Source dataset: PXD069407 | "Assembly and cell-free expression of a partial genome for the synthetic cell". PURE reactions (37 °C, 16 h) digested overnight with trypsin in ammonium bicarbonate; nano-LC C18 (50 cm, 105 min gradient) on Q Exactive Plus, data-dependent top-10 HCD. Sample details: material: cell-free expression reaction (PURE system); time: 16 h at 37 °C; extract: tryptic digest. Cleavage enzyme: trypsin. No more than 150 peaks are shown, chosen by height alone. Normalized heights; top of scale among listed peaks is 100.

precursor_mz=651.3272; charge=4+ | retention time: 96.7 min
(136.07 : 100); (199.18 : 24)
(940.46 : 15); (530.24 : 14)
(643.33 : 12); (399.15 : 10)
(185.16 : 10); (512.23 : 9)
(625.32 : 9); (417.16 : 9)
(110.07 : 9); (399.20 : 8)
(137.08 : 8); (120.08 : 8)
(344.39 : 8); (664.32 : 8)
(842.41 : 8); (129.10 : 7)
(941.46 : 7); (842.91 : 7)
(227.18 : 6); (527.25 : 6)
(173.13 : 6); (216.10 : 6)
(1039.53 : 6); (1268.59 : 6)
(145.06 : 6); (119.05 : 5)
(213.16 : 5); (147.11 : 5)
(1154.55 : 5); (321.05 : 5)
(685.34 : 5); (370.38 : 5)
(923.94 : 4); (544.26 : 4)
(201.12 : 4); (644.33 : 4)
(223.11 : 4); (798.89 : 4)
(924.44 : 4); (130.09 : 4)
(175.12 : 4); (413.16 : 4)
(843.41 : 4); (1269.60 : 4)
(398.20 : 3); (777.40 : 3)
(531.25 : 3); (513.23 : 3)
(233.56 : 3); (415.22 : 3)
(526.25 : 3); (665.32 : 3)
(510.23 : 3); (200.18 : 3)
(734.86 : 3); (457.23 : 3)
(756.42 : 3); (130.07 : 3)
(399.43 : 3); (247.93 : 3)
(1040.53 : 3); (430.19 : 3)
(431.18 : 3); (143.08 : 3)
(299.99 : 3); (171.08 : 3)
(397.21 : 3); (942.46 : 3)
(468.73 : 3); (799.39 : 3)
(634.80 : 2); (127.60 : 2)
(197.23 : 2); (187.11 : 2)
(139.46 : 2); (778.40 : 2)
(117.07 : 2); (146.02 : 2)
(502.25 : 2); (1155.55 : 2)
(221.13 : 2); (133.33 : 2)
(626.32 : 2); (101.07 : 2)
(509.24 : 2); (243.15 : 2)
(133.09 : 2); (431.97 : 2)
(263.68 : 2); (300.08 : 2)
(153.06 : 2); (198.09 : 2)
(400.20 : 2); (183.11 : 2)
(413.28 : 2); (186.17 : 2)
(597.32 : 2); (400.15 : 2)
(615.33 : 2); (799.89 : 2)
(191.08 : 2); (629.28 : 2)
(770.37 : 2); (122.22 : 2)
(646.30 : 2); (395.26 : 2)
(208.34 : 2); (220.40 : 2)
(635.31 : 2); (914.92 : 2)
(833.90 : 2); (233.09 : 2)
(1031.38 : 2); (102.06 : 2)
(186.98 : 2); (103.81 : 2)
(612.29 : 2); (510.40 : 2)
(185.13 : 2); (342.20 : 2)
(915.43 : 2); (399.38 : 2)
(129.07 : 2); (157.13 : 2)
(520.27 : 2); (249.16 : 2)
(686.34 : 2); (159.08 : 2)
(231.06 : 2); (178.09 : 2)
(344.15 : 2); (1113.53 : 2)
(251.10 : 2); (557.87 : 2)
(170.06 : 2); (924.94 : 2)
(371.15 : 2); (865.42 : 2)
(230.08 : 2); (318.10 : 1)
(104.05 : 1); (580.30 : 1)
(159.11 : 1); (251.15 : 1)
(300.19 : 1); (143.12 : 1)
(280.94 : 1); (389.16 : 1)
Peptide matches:
1) IIDDSVLYSGASLNDVYLHQHDK (secure)
Mods: none | Calculated monoisotopic mass: 2601.2711 Da | Mass error: +3.3 ppm | Explained intensity: 69% | Cleavages seen: 19 of 22 | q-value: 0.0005 | Source protein: CDP-diacylglycerol--serine O-phosphatidyltransferase PssA (pssA, P23830) | Cleavage: one end was not made by the enzyme
Fragment matches: 136.07 [immonium Y], 199.18 [a2+], 940.46 [y7+], 643.33 [b6+], 185.16 [internal-VL-CO], 625.32 [b6-H2O+], 417.16 [internal-DDSV], 110.07 [immonium H], 399.20 [y3+], 137.08 [immonium Y iso1], 664.32 [y5+], 842.41 [y15++], 129.10 [y1-H2O+], 941.46 [y7+ iso1], 842.91 [y15++ iso1], 227.18 [b2+], 527.25 [y4+], 173.13 [internal-SL-CO], 216.10 [internal-SGA], 1039.53 [y8+], 1268.59 [y10+], 145.06 [internal-SG], 213.16 [internal-VL], 147.11 [y1+], 1154.55 [y9+], 923.94 [y16++], 544.26 [b5+], 201.12 [internal-SL], 644.33 [b6+ iso1], 223.11 [internal-YS-CO], 798.89 [y14++], 924.44 [y16++ iso1], 130.09 [y1-NH3+], 843.41 [y15++ iso2], 1269.60 [y10+ iso1], 777.40 [y6+], 415.22 [internal-DSVL], 526.25 [b5-H2O+], 665.32 [y5+ iso1], 510.23 [y4-NH3+], 200.18 [a2+ iso1], 734.86 [y12++], 457.23 [b4+], 756.42 [b7+], 1040.53 [y8+ iso1], 430.19 [internal-SLND], 431.18 [internal-IDDS], 942.46 [y7+ iso2], 799.39 [y14++ iso1], 634.80 [y10++], 187.11 [internal-SV], 778.40 [y6+ iso1], 117.07 [internal-SG-CO], 1155.55 [y9+ iso1], 626.32 [b6-H2O+ iso1], 101.07 [immonium Q], 509.24 [y4-H2O+], 198.09 [internal-SGA-H2O], 183.11 [internal-SL-H2O], 186.17 [internal-VL-CO iso1], 615.33 [a6+], 799.89 [y14++ iso2], 770.37 [y13++], 646.30 [y5-H2O+], 635.31 [y10++ iso1], 914.92 [y16-H2O++], 833.90 [y15-NH3++], 233.09 [internal-YS-H2O], 342.20 [b3+], 915.43 [y16-H2O++ iso1], 129.07 [internal-GA], 520.27 [y8++], 159.08 [internal-AS], 231.06 [internal-DD], 344.15 [internal-IDD], 251.10 [internal-YS], 924.94 [y16++ iso2], 230.08 [internal-ND], 159.11 [internal-SV-CO], 251.15 [internal-LH], 300.19 [internal-SVL]